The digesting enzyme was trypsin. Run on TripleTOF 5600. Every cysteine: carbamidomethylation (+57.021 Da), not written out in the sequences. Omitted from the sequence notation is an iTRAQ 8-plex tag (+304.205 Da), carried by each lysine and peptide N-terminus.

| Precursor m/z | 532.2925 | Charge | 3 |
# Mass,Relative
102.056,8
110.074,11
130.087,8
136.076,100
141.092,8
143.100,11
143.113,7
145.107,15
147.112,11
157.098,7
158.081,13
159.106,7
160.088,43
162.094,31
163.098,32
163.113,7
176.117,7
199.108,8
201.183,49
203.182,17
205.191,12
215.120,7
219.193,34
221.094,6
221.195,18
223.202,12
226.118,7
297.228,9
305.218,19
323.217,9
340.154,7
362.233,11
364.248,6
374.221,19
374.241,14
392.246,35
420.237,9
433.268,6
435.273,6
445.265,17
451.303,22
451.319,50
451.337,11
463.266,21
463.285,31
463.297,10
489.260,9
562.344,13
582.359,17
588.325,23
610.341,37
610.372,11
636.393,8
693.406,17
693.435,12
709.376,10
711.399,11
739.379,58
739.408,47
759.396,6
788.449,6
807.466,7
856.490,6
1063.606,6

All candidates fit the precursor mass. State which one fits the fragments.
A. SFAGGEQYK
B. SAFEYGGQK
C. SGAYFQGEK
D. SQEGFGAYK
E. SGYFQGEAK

Best fit: B
Matching b and y ions: 3 for A, 8 for B, 2 for C, 3 for D and 3 for E.

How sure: very high, 99%
What each peak is: 102.056 Imm-E, 136.076 Imm-Y, 364.248 a1, 392.246 b1, 420.237 y5-NH3^2, 445.265 b2-H2O, 451.319 y1, 463.285 b2, 562.344 y2-NH3, 582.359 a3, 610.341 b3, 636.393 y3, 693.406 y4, 711.399 a4, 739.379 b4, 856.490 y5